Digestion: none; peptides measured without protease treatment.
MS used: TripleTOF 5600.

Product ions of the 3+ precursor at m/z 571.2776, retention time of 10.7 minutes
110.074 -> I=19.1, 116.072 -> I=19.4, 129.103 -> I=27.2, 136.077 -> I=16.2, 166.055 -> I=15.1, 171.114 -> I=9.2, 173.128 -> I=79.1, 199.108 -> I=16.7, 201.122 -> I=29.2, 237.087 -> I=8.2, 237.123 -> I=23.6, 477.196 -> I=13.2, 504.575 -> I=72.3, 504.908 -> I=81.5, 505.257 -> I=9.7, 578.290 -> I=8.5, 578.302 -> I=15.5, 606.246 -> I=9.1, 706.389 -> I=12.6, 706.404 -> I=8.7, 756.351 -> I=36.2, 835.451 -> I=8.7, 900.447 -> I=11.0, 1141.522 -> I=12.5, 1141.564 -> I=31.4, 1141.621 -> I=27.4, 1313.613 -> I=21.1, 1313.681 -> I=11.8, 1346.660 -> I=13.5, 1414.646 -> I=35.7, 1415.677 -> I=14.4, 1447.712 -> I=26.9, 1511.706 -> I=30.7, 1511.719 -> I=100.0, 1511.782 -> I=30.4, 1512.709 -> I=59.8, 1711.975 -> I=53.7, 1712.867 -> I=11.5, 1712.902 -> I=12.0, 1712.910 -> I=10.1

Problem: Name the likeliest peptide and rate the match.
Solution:
#1 SLPTYDEAEKAKAAAM(ox), probability 99%

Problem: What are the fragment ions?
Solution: 166.055: y(1); 237.087: y(2); 578.302: y(6); 706.389: y(7); 835.451: y(8); 1313.613: y(12); 1414.646: y(13); 1511.706: y(14); 756.351: y(14)++; 504.575: y(14)+++; 201.122: b(2); 1447.712: y(14)-CH4SO; 173.128: a(2); 477.196: int(PTYD); 606.246: int(PTYDE); 136.077: immonium Y; 504.908: y(14)+++ isotope